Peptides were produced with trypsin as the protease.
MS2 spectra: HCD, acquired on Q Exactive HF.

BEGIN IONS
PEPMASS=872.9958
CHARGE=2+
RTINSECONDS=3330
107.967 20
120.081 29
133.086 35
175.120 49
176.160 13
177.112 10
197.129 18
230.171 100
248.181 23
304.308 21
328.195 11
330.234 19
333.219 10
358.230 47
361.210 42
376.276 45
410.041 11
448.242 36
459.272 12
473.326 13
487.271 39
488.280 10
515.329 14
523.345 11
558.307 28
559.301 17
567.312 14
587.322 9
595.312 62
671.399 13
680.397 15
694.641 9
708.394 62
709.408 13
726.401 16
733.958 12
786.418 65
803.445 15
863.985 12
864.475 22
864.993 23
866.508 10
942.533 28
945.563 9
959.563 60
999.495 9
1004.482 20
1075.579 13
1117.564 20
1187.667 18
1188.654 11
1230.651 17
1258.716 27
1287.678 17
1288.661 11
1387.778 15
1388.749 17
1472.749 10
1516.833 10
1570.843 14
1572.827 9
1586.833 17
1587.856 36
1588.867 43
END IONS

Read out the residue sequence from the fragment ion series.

The neutral mass of the precursor (m/z 872.9958, 2+) is 1743.977 Da.

y series, C-terminal end first, starting from the mass of water plus a proton (19.018):
y1 175.120: +156.102 = R
y? 515.329: +340.209 = a gap, left open
y? 959.563: +444.234 = a gap, left open
y? 1187.667: +228.104 = a mass that would fit D + L/I, or E + V, or M + P, or N + N
y? 1258.716: +71.049 = A
y? 1387.778: +129.062 = E
MH+ exceeds the last y ion by 357.21, corresponding to Q with the terminal +229.16

b-ion ladder, read starting at the N-terminus, from a single proton (1.007):
b1 358.230: +357.223 = Q with the terminal +229.16
b2 487.271: +129.041 = E
b3 558.307: +71.036 = A
b4 671.399: +113.092 = L/I
b5 786.418: +115.019 = D
b? 1004.482: +218.064 = a mass that would fit A + M(+15.99), or M + S
b? 1117.564: +113.082 = L/I
b? 1230.651: +113.087 = L/I
b? 1287.678: +57.027 = G

The complement of y 175.120 lies 283.19 from b 1287.678: a gap, left open

That gives (tmt)-QEALD{218.064}LLG{283.19}R; these steps do not settle the rest. Leu and Ile weigh the same, so both are written L.

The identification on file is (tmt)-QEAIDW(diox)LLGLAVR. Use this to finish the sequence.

218.064: W(diox), 218.069 by calculation
283.19: LAV, 283.190 by calculation
Peptide mass: 1743.972 Da (calculated).

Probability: 90%
Ions assigned:
mz,ion
175.120,y1
515.329,y5
959.563,y8
1187.667,y10
1258.716,y11
1387.778,y12
358.230,b1
487.271,b2
558.307,b3
671.399,b4
786.418,b5
1004.482,b6
1117.564,b7
1230.651,b8
1287.678,b9
1570.843,b12
328.195,y3-NH3
942.533,y8-NH3
330.234,a1
459.272,a2
863.985,parent-H2O(2+)
864.475,parent-NH3(2+)
230.171,tag ion